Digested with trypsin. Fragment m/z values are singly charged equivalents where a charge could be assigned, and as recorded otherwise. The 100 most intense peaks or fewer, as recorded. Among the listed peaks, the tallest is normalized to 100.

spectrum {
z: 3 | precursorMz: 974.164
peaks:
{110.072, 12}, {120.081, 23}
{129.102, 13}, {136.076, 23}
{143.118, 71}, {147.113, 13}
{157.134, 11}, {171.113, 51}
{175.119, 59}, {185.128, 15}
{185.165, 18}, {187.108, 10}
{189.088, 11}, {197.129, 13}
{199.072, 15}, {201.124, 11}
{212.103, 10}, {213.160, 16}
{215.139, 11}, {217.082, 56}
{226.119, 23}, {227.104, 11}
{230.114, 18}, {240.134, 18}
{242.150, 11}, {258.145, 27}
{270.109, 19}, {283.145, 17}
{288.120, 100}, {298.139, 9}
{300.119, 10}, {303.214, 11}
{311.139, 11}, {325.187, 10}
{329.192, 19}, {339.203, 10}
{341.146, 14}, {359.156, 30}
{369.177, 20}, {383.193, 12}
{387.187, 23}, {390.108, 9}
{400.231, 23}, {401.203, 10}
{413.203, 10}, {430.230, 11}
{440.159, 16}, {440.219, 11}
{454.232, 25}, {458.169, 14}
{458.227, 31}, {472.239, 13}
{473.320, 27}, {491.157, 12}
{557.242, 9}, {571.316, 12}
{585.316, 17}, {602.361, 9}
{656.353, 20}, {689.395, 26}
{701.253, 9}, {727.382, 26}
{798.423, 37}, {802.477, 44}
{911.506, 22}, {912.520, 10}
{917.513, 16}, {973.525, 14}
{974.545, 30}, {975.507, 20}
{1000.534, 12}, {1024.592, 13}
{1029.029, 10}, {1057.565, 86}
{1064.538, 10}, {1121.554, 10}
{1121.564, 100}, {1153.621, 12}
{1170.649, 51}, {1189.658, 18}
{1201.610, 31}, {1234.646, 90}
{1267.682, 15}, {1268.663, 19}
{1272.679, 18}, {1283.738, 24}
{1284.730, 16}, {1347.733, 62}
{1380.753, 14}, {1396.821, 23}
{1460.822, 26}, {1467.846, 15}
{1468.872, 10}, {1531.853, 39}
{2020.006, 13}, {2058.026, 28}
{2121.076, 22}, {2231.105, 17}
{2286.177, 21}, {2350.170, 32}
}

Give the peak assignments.
175.119 [y1], 303.214 [y2], 473.320 [y4], 602.361 [y5], 689.395 [y6], 802.477 [y7], 917.513 [y8], 1064.538 [y9], 1121.564 [y10], 1234.646 [y11], 1347.733 [y12], 1460.822 [y13], 1531.853 [y14], 2020.006 [y18], 2121.076 [y19], 2350.170 [y21], 171.113 [b2], 258.145 [b3], 387.187 [b4], 458.227 [b5], 571.316 [b6], 1057.565 [y10-CH4SO], 1170.649 [y11-CH4SO], 1283.738 [y12-CH4SO], 1396.821 [y13-CH4SO], 1467.846 [y14-CH4SO], 2231.105 [y20-H2O], 2286.177 [y21-CH4SO], 240.134 [b3-H2O], 369.177 [b4-H2O], 440.219 [b5-H2O], 143.118 [a2], 430.230 [a5], 270.109 [internal SEA-H2O], 288.120 [internal SEA], 390.108 [internal NC(cam)D], 401.203 [internal SEAL], 491.157 [internal TNC(cam)D]

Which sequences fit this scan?
AVSEALTQTNC(cam)DVALLLGM(ox)DLSEGLKR
Conf.: 0.99

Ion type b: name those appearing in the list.
b2, b3, b4, b5 and b6.

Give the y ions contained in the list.
y1, y2, y4, y5, y6, y7, y8, y9, y10, y11, y12, y13, y14, y18, y19 and y21.

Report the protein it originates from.
SFRICE_018827 (SFRICE_018827, A0A2H1WSM4, Spodoptera frugiperda), residues 69 to 95 (other genes whose proteins hold it: 2).